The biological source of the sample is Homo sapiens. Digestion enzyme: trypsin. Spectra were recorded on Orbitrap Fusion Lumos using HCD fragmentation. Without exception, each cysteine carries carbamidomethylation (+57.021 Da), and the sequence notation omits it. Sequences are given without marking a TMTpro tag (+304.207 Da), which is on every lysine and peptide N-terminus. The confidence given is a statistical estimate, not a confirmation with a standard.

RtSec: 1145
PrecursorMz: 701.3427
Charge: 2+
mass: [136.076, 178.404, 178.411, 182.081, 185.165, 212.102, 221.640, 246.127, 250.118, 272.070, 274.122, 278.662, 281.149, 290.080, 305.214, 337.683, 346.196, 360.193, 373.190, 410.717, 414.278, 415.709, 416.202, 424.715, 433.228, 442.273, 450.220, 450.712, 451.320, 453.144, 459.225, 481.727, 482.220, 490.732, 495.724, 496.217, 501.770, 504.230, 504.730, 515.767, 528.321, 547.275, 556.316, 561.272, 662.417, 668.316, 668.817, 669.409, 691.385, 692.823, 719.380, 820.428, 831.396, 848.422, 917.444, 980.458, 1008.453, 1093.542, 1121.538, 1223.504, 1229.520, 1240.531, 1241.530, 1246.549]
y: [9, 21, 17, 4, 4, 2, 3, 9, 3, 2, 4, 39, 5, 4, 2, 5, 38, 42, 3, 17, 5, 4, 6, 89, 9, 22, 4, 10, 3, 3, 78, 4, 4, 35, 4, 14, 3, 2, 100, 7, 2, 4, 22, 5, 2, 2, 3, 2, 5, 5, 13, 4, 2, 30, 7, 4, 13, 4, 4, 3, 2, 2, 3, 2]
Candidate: HNYECLVY
Confidence: 99%
Precursor error: -0.8 ppm; Protein's organism: Homo sapiens; Precursor neutral mass: 1400.671 Da; Residues whose order the peaks leave open: none
Labelled peaks: 136.08 -> immonium Y, 182.08 -> y1, 246.13 -> internal CL-CO, 272.07 -> internal EC-H2O, 274.12 -> internal CL, 281.15 -> y2, 290.08 -> internal EC, 305.21 -> intact tag, 373.19 -> internal CLV, 414.28 -> a1, 415.71 -> b4-H2O 2+, 416.20 -> b4-NH3 2+, 424.72 -> b4 2+, 442.27 -> b1, 453.14 -> internal YEC, 495.72 -> b5-H2O 2+, 496.22 -> b5-NH3 2+, 504.73 -> b5 2+, 528.32 -> a2, 556.32 -> b2, 561.27 -> b6 2+, 691.39 -> a3, 692.82 -> precursor-NH3 2+, 719.38 -> b3, 820.43 -> a4, 831.40 -> b4-NH3, 848.42 -> b4, 980.46 -> a5, 1008.45 -> b5, 1093.54 -> a6, 1121.54 -> b6